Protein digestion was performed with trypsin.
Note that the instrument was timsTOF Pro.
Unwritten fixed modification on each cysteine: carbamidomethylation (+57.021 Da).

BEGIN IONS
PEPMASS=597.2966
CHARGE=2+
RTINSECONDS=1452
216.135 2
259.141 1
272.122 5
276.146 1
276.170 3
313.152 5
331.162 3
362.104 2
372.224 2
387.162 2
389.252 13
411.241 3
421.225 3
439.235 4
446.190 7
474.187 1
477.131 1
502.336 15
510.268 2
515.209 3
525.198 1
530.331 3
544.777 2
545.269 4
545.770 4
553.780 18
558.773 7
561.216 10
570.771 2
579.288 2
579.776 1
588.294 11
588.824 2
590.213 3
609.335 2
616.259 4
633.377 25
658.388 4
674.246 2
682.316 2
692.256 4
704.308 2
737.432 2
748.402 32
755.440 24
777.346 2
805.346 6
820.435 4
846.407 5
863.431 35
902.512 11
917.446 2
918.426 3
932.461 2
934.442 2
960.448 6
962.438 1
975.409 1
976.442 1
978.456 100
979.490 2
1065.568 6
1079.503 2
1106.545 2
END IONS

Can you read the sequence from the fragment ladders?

Since the precursor at m/z 597.2966 has charge 2+, its neutral mass is 1192.579 Da.

The y ladder begins at 19.018 (water plus a proton) and is read from the C-terminus:
y2 276.170: +257.152 = tentatively E + K, or R + T, order unknown
y3 389.252: +113.082 = L/I
y4 502.336: +113.084 = L/I
y5 633.377: +131.041 = M
y6 748.402: +115.025 = D
y7 863.431: +115.029 = D
y8 978.456: +115.025 = D
y9 1106.545: +128.089 = K
Subtract the last y ion from the whole peptide (MH+): 87.04 = S

In the b series, reading runs from the N-terminus and begins at a proton (1.007):
b2 216.135: +215.128 = tentatively K + S, order unknown
b3 331.162: +115.027 = D
b4 446.190: +115.028 = D
b5 561.216: +115.026 = D
b6 692.256: +131.040 = M
b7 805.346: +113.090 = L/I
b8 918.426: +113.080 = L/I
From the last b ion to the whole peptide (MH+ - H2O): 257.15 = tentatively E + K, or R + T, order unknown

Putting the steps together: SKDDDMLL(257.152 Da). This is not a full sequence. I and L are not distinguished.

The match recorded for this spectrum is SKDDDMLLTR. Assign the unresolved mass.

The gap of 257.152 is TR, calculated 257.149.
The whole peptide comes to 1192.576 Da, against 1192.579 measured.

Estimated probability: 99%
Labelled peaks:
y2	276.170
y3	389.252
y4	502.336
y5	633.377
y6	748.402
y7	863.431
y8	978.456
y9	1106.545
y9++	553.780
b2	216.135
b3	331.162
b4	446.190
b5	561.216
b6	692.256
b7	805.346
b8	918.426
y2-NH3	259.141
y3-NH3	372.224
y7-NH3	846.407
y8-H2O	960.448
y9-H2O++	544.777
y9-NH3++	545.269
b3-H2O	313.152
b6-H2O	674.246
a7	777.346
precursor-H2O++	588.294
internal DDM	362.104
internal KDDD	474.187
internal DDDM	477.131
y9-NH3++ 13C	545.770